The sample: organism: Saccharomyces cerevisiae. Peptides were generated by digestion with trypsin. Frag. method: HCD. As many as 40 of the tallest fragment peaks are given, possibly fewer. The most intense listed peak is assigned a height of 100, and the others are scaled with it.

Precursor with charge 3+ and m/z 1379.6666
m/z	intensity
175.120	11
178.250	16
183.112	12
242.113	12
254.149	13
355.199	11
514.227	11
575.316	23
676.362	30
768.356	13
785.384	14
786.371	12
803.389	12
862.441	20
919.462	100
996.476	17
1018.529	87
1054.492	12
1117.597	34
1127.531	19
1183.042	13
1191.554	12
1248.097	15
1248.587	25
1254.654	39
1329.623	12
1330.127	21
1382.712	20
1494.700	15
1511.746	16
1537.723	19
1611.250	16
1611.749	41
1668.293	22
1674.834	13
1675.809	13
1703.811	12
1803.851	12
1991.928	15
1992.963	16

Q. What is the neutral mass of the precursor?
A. The calculation (m/z − 1.00728) × 3 returns 4135.978 Da.

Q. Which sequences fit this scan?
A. ISATTGNSALFSSLEYLQFDSTEYEQHVVGWTGEITR, probability 0.99

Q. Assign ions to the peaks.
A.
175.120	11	y1
178.250	16	none
183.112	12	b2-H2O
242.113	12	none
254.149	13	b3-H2O
355.199	11	b4-H2O
514.227	11	none
575.316	23	y5
676.362	30	y6
768.356	13	none
785.384	14	b9-H2O
786.371	12	b9-NH3
803.389	12	b9
862.441	20	y7
919.462	100	y8
996.476	17	y17^2+
1018.529	87	y9
1054.492	12	none
1117.597	34	y10
1127.531	19	y19^2+
1183.042	13	y20-NH3^2+
1191.554	12	y20^2+
1248.097	15	y21^2+
1248.587	25	none
1254.654	39	y11
1329.623	12	y22^2+
1330.127	21	y22^2+ iso1
1382.712	20	y12
1494.700	15	none
1511.746	16	y13
1537.723	19	y26^2+
1611.250	16	y27^2+
1611.749	41	y27^2+ iso1
1668.293	22	none
1674.834	13	y14
1675.809	13	none
1703.811	12	none
1803.851	12	y15
1991.928	15	y17
1992.963	16	none